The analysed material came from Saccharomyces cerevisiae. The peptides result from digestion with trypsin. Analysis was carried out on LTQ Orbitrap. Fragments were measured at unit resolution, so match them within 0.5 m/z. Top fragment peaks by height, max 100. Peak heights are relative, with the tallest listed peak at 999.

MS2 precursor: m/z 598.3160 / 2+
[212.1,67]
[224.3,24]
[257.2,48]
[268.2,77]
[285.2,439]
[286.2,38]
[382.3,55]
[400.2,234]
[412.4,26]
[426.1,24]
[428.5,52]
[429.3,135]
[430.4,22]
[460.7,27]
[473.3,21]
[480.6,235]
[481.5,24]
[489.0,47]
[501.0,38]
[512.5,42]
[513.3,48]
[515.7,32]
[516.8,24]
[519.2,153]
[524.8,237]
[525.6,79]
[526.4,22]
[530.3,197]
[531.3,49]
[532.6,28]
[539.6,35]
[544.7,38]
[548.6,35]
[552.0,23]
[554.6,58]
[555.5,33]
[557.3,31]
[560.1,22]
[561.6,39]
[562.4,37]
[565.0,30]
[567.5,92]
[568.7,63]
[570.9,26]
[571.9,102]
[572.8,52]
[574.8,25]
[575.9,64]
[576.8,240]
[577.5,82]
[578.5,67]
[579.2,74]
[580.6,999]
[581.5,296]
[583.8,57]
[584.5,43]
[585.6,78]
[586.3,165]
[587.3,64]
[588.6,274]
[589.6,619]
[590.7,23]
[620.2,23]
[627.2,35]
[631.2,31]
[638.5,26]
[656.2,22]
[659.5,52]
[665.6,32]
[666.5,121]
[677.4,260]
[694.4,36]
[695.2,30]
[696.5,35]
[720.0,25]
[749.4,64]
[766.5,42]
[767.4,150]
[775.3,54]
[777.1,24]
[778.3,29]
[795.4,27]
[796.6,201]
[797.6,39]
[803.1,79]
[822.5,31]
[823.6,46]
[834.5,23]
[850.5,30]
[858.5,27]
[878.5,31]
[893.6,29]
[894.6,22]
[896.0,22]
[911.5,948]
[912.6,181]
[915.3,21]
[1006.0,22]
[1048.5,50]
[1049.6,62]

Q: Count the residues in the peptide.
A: 10 residues in total.

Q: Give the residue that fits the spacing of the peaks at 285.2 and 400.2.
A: With a residue mass of 115.0, aspartate (D) matches the gap of 115.0.

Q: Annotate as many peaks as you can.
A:
y(2)+ +AK[Label:13C(6)]	224.3
y(7)+	796.6
y(8)+ +D	911.5
y(9)+ +H	1048.5
y(9)++	524.8
b(2)+ +FH	285.2
b(3)+ +D	400.2
b(4)+ +L	513.3
b(7)+ +FTP	858.5
y(5)-NH3+	519.2
y(6)-NH3+	666.5
b(3)-H2O+	382.3
a(2)+	257.2
precursor-H2O++	589.6
y(7)+ isotope	797.6
y(8)+ isotope	912.6

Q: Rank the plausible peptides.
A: FHDLFTPNAK[Label:13C(6)]
Chance of being right: 0.98

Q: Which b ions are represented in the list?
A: b2, b3, b4 and b7.